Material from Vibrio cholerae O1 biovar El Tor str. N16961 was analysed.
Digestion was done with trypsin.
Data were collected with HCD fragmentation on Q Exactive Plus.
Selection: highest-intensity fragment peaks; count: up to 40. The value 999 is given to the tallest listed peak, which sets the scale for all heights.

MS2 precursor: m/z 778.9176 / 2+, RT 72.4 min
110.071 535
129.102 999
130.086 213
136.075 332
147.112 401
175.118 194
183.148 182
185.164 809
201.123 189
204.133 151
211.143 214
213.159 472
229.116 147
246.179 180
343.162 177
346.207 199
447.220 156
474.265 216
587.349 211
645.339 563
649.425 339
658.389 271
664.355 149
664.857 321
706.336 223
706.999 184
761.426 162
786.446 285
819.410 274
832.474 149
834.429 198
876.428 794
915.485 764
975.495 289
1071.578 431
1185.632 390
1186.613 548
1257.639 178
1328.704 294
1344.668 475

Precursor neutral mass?
1555.821 Da; that is (m/z − 1.00728) times 2.

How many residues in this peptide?
The peptide is 15 residues long.

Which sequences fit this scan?
VLSADGVEQALQQAK
Posterior probability: 99%

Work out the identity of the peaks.
147.112: y1
346.207: y3
474.265: y4
587.349: y5
658.389: y6
786.446: y7
915.485: y8
1071.578: y10
1257.639: y12
1344.668: y13
213.159: b2
129.102: y1-H2O
130.086: y1-NH3
201.123: y2-NH3
185.164: a2
229.116: internal VE
343.162: internal ADGV